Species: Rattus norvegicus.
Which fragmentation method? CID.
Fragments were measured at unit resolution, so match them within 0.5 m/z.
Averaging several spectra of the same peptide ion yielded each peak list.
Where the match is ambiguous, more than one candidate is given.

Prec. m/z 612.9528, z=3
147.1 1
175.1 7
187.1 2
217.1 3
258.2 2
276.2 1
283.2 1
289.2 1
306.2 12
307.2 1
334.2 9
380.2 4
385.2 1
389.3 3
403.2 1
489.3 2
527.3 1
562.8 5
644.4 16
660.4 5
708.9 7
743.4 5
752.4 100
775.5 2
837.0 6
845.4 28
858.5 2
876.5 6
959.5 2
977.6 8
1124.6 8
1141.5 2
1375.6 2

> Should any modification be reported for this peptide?
No, there is none to report.

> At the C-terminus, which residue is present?
Lysine [K].

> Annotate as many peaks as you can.
147.1 [y1]; 276.2 [y2]; 306.2 [a2]; 334.2 [b2]; 389.3 [y3]; 562.8 [y9^2+]; 644.4 [y10^2+]; 660.4 [y5]; 708.9 [y11^2+]; 743.4 [y12-H2O^2+]; 752.4 [y12^2+]; 775.5 [y6]; 845.4 [y13^2+]; 876.5 [y7]; 959.5 [y8-H2O]; 977.6 [y8]; 1124.6 [y9]

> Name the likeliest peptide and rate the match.
1) FWSEYFTTDRDLEK, 0.99

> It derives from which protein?
Arylacetamide deacetylase (Aadac, Q9QZH8), residues 248 to 261.

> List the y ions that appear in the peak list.
y1, y2, y3, y5, y6, y7, y8, y9, y10, y11, y12 and y13.